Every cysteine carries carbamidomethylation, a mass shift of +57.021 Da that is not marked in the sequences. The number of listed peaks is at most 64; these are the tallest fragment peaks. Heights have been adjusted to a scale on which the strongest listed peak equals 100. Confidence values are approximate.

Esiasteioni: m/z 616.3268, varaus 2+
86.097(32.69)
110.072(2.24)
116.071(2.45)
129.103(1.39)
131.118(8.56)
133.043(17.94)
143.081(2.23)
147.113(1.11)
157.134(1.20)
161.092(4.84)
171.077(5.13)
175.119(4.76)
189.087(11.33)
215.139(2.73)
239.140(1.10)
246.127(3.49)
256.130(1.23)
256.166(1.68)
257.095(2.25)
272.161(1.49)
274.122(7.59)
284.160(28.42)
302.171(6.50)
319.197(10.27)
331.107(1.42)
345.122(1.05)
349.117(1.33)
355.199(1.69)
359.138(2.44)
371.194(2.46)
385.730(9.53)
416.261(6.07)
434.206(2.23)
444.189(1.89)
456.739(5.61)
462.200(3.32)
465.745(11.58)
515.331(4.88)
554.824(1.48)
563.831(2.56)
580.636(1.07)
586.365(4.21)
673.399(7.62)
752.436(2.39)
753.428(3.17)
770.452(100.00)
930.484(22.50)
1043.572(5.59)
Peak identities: 175.119 y1 +R; 416.261 y3 +LQ; 515.331 y4 +V; 586.365 y5 +A; 673.399 y6 +S; 770.452 y7 +P; 385.730 y7 2+; 930.484 y8 +C; 465.745 y8 2+; 1043.572 y9 +L; 189.087 b2 +ST; 302.171 b3 +L; 462.200 b4 +C; 752.436 y7-H2O; 753.428 y7-NH3; 456.739 y8-H2O 2+; 171.077 b2-H2O; 284.160 b3-H2O; 444.189 b4-H2O; 161.092 a2; 434.206 a4; 215.139 int TL; 246.127 int LC-CO; 256.130 int PSA; 274.122 int LC; 345.122 int CPS; 355.199 int PSAV; 86.097 immonium L/I; 133.043 immonium C(cam)
Sequences that fit:
* STLCPSAVLQR, 0.99
Chemical formula: C51H90N16O17S
Cleavages seen: 8 of 10
Protein match: Cullin-associated NEDD8-dissociated protein 1 (CAND1, Q86VP6)
Residues: 1131-1141
Precursor neutral mass: 1230.639 Da
Order taken from the database: S1-T2, L9-Q10

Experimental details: Taxon: Homo sapiens. Recorded for this sample: run type: fraction series; strain: Hep3B; material: cells; health: hepatocellular carcinoma; method: Q Exactive, data-dependent LC-MS/MS; fraction: fraction 8. Fragmented by HCD.